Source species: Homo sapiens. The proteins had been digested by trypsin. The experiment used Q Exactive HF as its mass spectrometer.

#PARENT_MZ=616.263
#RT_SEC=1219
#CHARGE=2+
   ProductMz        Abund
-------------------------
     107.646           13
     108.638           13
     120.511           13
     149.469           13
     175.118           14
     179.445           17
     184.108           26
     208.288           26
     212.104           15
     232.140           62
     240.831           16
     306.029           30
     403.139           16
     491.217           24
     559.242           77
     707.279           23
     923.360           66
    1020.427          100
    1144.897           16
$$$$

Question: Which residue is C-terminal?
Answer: Residue: arginine (R).

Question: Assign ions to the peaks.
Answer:
y(1) 175.118
y(2) 232.140
y(5) 491.217
y(9) 923.360
y(10) 1020.427
y(11) 2+ 559.242
b(2) 212.104
a(2) 184.108

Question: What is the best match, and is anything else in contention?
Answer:
1. NPPSESEGSDGR: 0.99